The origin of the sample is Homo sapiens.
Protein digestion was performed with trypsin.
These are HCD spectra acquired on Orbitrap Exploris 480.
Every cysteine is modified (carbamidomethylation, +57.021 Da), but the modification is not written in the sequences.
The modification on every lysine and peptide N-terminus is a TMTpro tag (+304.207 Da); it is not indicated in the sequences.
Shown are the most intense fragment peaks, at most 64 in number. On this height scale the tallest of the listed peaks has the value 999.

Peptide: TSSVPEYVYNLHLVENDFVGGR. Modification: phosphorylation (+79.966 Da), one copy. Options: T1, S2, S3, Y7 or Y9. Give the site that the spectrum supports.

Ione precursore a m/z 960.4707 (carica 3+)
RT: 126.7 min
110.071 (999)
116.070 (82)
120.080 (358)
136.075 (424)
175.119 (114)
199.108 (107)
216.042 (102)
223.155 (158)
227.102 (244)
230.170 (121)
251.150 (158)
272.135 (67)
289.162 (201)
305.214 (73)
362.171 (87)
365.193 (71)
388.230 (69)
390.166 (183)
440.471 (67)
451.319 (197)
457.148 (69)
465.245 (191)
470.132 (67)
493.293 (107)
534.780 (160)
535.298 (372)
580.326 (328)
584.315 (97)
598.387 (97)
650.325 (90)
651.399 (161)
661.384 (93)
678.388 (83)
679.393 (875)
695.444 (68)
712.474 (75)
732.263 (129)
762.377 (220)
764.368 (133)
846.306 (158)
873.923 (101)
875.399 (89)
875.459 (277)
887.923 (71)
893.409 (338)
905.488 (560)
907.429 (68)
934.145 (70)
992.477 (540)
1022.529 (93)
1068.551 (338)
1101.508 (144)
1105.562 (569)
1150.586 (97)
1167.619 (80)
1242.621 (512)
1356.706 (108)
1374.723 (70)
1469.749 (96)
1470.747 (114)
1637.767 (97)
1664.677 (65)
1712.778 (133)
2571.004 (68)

The answer is Y9, corresponding to TSSVPEYVY[Phospho]NLHLVENDFVGGR. The modification must be on Y9, not on Y7, to fit b_7+ at 1068.551, b_8+ at 1167.619 and y_14+ at 1712.778. Compatible with b_4+ at 679.393, b_6+ at 905.488 and b_7+ at 1068.551: Y9. Not compatible: S3. Localization to Y9 is in line with b_4+ at 679.393, b_6+ at 905.488 and b_7+ at 1068.551; localization to S2 is not.

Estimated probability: 99%
Peak labels:
imm H 110.071
imm F 120.080
imm Y 136.075
y_1+ 175.119
int PE-CO 199.108
imm Y(ph) 216.042
int LH-CO 223.155
int PE 227.102
int LH 251.150
y_3-NH3+ 272.135
y_3+ 289.162
whole tag 305.214
int DFV 362.171
int NLH 365.193
y_4+ 388.230
int PEY 390.166
int VY[Phospho]N 457.148
b_2+ 493.293
y_5+ 535.298
b_3+ 580.326
y_6+ 650.325
a_4+ 651.399
b_4-H2O+ 661.384
b_4+ 679.393
int PEYVY[Phospho] 732.263
y_7+ 764.368
int PEYVY[Phospho]N 846.306
y_8-H2O+ 875.399
b_12++ 887.923
y_8+ 893.409
b_6+ 905.488
y_9+ 992.477
b_7+ 1068.551
y_10+ 1105.562
b_8+ 1167.619
y_11+ 1242.621
y_13+ 1469.749
y_13+ M+1 1470.747
b_11+ 1637.767
y_14+ 1712.778